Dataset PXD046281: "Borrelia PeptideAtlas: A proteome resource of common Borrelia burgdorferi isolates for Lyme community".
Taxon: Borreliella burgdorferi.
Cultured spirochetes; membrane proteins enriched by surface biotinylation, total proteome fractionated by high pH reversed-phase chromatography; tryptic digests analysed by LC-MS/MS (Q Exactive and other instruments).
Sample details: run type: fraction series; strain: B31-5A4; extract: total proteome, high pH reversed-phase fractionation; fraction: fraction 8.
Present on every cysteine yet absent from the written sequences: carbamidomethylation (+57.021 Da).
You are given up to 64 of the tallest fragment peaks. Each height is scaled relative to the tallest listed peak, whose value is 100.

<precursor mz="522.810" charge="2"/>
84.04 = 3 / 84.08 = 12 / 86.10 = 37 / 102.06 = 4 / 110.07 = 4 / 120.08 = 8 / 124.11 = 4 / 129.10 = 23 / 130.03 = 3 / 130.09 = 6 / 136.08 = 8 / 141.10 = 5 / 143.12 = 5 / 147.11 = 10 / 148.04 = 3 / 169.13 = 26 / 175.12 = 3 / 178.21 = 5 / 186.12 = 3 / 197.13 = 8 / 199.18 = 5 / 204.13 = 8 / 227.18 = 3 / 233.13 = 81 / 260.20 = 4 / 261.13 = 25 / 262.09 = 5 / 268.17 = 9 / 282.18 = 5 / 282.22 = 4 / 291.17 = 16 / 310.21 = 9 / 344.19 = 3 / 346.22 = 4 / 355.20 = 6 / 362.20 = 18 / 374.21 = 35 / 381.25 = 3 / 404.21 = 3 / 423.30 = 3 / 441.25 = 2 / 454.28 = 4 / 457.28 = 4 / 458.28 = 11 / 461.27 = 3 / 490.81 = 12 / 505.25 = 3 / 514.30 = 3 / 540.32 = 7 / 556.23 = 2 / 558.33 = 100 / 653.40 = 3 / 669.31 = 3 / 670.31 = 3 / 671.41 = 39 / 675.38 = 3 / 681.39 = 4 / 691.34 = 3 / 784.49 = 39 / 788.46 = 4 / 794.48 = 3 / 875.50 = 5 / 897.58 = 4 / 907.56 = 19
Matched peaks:
imm. K-NH3	84.08
imm. L/I	86.10
y1-H2O	129.10
y1-NH3	130.09
y1	147.11
y2-H2O	186.12
b2-CH4SO	197.13
int II-CO	199.18
y2	204.13
int II	227.18
a2	233.13
b2	261.13
int PVA	268.17
y3	291.17
b3-CH4SO	310.21
y4-H2O	344.19
a3	346.22
int PVAS	355.20
y4	362.20
b3	374.21
int IPVA	381.25
b4-CH4SO	423.30
y5	461.27
parent-CH4SO++	490.81
parent-NH3++	514.30
y6-H2O	540.32
y6	558.33
y7-H2O	653.40
y7	671.41
y8	784.49
y9	897.58
Assignment: M(ox)IIIPVASGK 0.99
Mods: oxidation on M1
Formula: C47H85N11O13S
Theoretical neutral mass: 1043.6049 Da
Intensity explained: 75%
Cleavages seen: 9 of 9
Observed mass: 1043.605 Da
Residues the ladder does not order: none